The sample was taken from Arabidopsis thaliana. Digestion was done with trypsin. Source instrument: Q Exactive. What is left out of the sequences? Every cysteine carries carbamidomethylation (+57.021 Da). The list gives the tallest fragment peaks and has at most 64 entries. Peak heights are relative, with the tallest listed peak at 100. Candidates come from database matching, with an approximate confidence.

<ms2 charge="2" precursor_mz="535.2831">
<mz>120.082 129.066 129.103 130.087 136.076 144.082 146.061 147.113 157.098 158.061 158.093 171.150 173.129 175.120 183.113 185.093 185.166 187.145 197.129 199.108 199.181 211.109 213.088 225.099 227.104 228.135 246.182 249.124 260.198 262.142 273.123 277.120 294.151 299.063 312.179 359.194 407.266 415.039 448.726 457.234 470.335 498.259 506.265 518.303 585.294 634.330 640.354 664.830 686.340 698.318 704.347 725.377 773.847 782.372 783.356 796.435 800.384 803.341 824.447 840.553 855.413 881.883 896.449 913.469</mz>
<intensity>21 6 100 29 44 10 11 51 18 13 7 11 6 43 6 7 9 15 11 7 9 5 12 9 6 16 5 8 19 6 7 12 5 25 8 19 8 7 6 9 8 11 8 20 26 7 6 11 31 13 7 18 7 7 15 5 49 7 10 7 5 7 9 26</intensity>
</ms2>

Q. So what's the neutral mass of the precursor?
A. 1068.552 Da, from (m/z − 1.00728) × 2.

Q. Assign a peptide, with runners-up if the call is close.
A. GVLNTSWHR
Match confidence: almost certain

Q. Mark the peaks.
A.
- 175.120: y1
- 312.179: y2
- 498.259: y3
- 585.294: y4
- 686.340: y5
- 800.384: y6
- 913.469: y7
- 457.234: y7++
- 157.098: b2
- 158.093: y1-NH3
- 782.372: y6-H2O
- 783.356: y6-NH3
- 896.449: y7-NH3
- 448.726: y7-NH3++
- 129.103: a2

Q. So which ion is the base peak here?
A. The peak at m/z 129.103 belongs to a2, i.e. the first 2 residues (GV), charge 1+, minus CO.

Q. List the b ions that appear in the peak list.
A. b2.

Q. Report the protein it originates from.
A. Sulfite oxidase (SOX, Q9S850), residues 375 to 383 (other genes whose proteins hold it: 1).

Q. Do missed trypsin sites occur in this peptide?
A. No missed cleavages.